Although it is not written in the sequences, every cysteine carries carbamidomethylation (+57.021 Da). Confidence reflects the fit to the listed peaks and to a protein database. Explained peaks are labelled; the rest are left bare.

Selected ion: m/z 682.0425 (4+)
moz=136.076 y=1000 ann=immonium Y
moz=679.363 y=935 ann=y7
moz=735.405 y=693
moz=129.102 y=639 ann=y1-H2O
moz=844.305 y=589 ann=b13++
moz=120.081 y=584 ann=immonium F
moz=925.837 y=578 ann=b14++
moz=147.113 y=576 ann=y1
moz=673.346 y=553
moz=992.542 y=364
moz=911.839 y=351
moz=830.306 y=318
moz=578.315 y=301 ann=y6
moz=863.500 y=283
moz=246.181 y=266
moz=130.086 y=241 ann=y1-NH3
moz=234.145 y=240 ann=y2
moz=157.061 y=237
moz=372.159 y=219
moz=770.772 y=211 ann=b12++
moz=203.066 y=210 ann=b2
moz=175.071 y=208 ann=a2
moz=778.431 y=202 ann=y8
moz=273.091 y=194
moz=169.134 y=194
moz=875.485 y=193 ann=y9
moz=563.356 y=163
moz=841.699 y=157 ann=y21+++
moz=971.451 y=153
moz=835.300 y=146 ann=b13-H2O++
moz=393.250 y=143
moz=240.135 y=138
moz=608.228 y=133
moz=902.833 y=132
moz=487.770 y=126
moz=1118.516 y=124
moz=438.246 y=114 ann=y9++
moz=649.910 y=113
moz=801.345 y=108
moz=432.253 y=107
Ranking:
  SDDEIRYECNYGFYPVTGSTVSK with a potassium ion in place of a proton (+37.956 Da) (unlocalised) - 40%

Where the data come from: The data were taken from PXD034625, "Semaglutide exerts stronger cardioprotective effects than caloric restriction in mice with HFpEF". Source organism: Mus musculus. Digestion enzyme: trypsin. The fragmentation method was HCD.